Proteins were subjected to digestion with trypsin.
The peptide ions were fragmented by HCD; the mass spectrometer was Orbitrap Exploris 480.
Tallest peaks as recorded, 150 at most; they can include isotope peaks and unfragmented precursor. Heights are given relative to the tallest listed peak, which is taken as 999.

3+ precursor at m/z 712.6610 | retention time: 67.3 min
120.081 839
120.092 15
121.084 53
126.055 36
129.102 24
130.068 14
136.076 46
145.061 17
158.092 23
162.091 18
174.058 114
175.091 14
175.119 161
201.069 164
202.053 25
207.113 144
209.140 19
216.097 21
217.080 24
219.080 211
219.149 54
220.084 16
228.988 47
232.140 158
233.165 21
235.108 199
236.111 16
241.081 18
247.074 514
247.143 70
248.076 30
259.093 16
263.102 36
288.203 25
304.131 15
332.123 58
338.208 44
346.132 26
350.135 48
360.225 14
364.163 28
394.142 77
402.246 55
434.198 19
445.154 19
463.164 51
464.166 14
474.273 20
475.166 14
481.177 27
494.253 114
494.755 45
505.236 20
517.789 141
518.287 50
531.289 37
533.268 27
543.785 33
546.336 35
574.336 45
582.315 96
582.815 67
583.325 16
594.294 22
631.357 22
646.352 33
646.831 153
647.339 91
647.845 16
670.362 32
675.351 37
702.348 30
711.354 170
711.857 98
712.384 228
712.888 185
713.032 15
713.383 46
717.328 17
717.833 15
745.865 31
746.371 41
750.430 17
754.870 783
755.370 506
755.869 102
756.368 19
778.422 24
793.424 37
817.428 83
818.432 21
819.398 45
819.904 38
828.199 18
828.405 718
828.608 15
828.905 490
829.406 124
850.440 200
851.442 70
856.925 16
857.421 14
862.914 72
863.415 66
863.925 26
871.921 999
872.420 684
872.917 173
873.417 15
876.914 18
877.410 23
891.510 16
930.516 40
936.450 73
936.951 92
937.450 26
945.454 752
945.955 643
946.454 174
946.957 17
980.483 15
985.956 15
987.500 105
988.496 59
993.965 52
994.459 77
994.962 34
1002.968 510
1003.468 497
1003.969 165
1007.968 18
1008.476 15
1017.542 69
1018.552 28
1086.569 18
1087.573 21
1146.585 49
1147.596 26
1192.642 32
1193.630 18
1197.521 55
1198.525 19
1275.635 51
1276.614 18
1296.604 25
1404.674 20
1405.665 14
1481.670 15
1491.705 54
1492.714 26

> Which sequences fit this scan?
MDFSFSEEESLFRENLR
Conf.: 99%
Not ruled out: none

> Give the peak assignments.
871.921 -> y(14)++ | 120.081 -> immonium F | 754.870 -> y(12)++ | 945.454 -> y(15)++ | 828.405 -> y(13)++ | 872.420 -> y(14)++ isotope | 945.955 -> y(15)++ isotope | 247.074 -> b(2)+ | 1002.968 -> y(16)++ | 755.370 -> y(12)++ isotope | 1003.468 -> y(16)++ isotope | 828.905 -> y(13)++ isotope | 219.080 -> a(2)+ | 235.108 -> internal-FS | 946.454 -> y(15)++ 2nd isotope | 872.917 -> y(14)++ 2nd isotope | 1003.969 -> y(16)++ 2nd isotope | 175.119 -> y(1)+ | 646.831 -> y(10)++ | 207.113 -> internal-FS-CO | 517.789 -> y(8)++ | 829.406 -> y(13)++ 2nd isotope | 755.869 -> y(12)++ 2nd isotope | 582.315 -> y(9)++ | 936.951 -> y(15)-H2O++ isotope | 647.339 -> y(10)++ isotope | 817.428 -> y(6)-NH3+ | 394.142 -> b(3)+ | 994.459 -> y(16)-NH3++ | 936.450 -> y(15)-H2O++ | 862.914 -> y(14)-H2O++ | 1017.542 -> y(8)-NH3+ | 582.815 -> y(9)++ isotope | 863.415 -> y(14)-H2O++ isotope | 332.123 -> internal-DFS-H2O | 402.246 -> y(3)+ | 1491.705 -> y(12)-NH3+ | 121.084 -> immonium F isotope | 993.965 -> y(16)-H2O++ | 1275.635 -> y(10)-NH3+ | 463.164 -> b(4)-H2O+ | 518.287 -> y(8)++ isotope | 1146.585 -> y(9)-NH3+ | 350.135 -> internal-DFS | 819.398 -> y(13)-H2O++ | 746.371 -> y(12)-H2O++ isotope | 930.516 -> y(7)-NH3+ | 819.904 -> y(13)-H2O++ isotope | 531.289 -> y(4)+ | 263.102 -> internal-DF | 994.962 -> y(16)-NH3++ isotope | 670.362 -> y(5)-NH3+ | 745.865 -> y(12)-H2O++ | 248.076 -> b(2)+ isotope | 702.348 -> y(11)-H2O++ | 1018.552 -> y(8)-NH3+ isotope | 481.177 -> b(4)+ | 1492.714 -> y(12)-NH3+ isotope | 1147.596 -> y(9)-NH3+ isotope | 937.450 -> y(15)-H2O++ 2nd isotope | 288.203 -> y(2)+ | 217.080 -> internal-SE | 158.092 -> y(1)-NH3+ | 818.432 -> y(6)-NH3+ isotope | 1404.674 -> y(11)-NH3+ | 474.273 -> y(7)++ | 756.368 -> y(12)++ 3rd isotope | 241.081 -> internal-EE-H2O | 946.957 -> y(15)++ 3rd isotope | 647.845 -> y(10)++ 2nd isotope | 220.084 -> a(2)+ isotope | 259.093 -> internal-EE | 236.111 -> internal-FS isotope | 873.417 -> y(14)++ 3rd isotope | 464.166 -> b(4)-H2O+ isotope | 475.166 -> internal-SEEE | 1405.665 -> y(11)-NH3+ isotope
Looks chimeric with: VFLLDDHVGC(cam)SFAGLASDGR, 3+, precursor 712.68. Ions: 232.140 -> y(2)+ | 247.143 -> b(2)+ | 360.225 -> b(3)+ | 434.198 -> y(4)+ | 505.236 -> y(5)+ | 980.483 -> y(10)+ | 1296.604 -> y(13)+